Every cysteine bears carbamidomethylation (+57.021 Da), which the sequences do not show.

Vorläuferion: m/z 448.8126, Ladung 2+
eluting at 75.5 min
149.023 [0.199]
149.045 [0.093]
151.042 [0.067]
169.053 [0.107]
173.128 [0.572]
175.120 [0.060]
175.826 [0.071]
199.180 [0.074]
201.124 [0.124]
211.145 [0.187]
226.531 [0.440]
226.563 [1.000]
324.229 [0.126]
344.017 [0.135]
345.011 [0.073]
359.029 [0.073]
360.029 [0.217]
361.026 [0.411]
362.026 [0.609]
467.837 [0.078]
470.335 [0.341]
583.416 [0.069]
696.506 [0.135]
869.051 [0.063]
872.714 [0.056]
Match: SLIIPLIK
Chance of being right: 90%
Chemical formula: C44H81N9O10; Monoisotopic mass: 895.6106 Da; Mass error: +0.0 ppm; Explained intensity: 25%; Bond coverage: 3 of 7; From protein: Ras-GAP domain-containing protein (FOMPIDRAFT_149416, S8FR93); Position in protein: 1402-1409; Precursor neutral mass: 895.611 Da; Order not fixed by the main ion series: S1-L2, P5-K8
Peak labels: 173.128 = a(2) | 470.335 = y(4) | 696.506 = y(6) | 324.229 = int(IIP) | 201.124 = b(2) | 583.416 = y(5)

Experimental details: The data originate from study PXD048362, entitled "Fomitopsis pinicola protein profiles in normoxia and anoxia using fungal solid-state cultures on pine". The sample was obtained from Fomitopsis pinicola. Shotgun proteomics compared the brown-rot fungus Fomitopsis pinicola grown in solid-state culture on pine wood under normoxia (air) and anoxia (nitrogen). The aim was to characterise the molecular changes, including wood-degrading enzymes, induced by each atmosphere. The sample was digested using trypsin. MS/MS acquired on Orbitrap Exploris 480.